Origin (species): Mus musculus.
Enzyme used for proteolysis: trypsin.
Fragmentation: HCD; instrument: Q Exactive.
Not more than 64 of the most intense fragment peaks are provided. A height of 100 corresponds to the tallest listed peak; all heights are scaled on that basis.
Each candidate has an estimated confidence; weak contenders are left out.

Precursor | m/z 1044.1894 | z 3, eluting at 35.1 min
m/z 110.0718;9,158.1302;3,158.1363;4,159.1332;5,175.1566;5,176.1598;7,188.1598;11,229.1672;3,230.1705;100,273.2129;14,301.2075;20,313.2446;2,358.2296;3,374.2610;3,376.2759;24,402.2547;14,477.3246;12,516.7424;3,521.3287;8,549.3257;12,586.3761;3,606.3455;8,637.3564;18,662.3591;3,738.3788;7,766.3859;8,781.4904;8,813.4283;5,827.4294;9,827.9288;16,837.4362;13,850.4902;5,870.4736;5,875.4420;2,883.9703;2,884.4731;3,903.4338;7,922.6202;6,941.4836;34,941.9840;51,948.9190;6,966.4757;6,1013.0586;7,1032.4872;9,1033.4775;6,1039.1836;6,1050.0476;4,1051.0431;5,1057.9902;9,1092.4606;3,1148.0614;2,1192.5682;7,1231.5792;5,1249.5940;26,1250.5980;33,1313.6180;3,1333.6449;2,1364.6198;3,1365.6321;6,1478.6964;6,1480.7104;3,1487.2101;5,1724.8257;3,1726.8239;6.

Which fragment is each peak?
376.28 y1 +K[+229.1629], 477.32 y2 +T, 637.36 y3 +C[+57.0215], 837.44 y5 +AE, 966.48 y6 +E, 1192.57 y8 +PE, 1249.59 y9 +G, 1364.62 y10 +D, 1050.05 y14 2+, 301.21 b1 +[+229.1629]-A, 402.25 b2 +T, 549.33 b3 +F, 606.35 b4 +G, 766.39 b5 +C[+57.0215], 903.43 b6 +H, 1032.49 b7 +E, 516.74 b7 2+, 827.43 b10 2+ +TYK[+229.1629], 883.97 b11 2+ +L, 941.48 b12 2+ +D, 1231.58 y9-H2O, 273.21 a1, 374.26 a2, 521.33 a3, 738.38 a5, 875.44 a6, 586.38 int(K[+229.1629]LD), 110.07 immonium H, 230.17 cleaved tag, 827.93 b10 2+ 13C, 884.47 b11 2+ 13C, 941.98 b12 2+ 13C, 1250.60 y9 13C

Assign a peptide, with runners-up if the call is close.
- [+229.1629]-ATFGC[+57.0215]HETYK[+229.1629]LDGPEEAEC[+57.0215]TK[+229.1629] (confidence 0.99)

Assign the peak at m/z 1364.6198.
It is y10 at m/z 1364.6198: the last 10 residues (DGPEEAECTK), charge 1+.

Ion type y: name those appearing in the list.
y1, y2, y3, y5, y6, y8, y9, y10 and y14.

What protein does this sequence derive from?
Beta-2-glycoprotein 1 (Apoh, Q01339), residues 230 to 250; it is shared, with other genes numbering 1.